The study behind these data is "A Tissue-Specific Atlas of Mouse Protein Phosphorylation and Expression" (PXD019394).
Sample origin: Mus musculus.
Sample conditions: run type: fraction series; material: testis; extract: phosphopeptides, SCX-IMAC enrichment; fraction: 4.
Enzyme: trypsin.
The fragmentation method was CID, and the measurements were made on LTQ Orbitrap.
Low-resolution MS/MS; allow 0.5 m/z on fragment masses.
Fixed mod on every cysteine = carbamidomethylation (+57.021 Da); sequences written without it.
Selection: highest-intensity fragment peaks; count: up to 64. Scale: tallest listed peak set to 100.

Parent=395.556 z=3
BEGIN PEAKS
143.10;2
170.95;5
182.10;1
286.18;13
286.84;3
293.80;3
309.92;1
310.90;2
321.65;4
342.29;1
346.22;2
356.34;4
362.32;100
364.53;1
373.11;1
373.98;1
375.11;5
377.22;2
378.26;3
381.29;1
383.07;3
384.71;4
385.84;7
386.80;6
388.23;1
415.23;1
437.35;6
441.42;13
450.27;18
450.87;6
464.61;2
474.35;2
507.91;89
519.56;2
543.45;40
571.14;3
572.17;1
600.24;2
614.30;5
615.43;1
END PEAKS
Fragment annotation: 375.11 -> y3 +IDK, 571.14 -> y5 +PV, 321.65 -> y6^2 +A, 385.84 -> y7^2 +K, 450.27 -> y8^2 +E, 507.91 -> y9^2 +D, 543.45 -> y10^2 +A, 170.95 -> b2 +VA, 614.30 -> b6, 356.34 -> b7^2 +P, 441.42 -> y8-H2O^2, 143.10 -> a2, 286.18 -> b3 or y5^2, 572.17 -> y5 isotope, 615.43 -> b6 isotope
Best hit: VADEKAPVIDK
Confidence: high, 99%
Also possible: none
Modifications: none
Elemental formula: C52H89N13O18
Calculated monoisotopic mass: 1183.6449 Da
Bonds covered: 8 of 10
Organism: Mus musculus
Precursor neutral mass: 1183.646 Da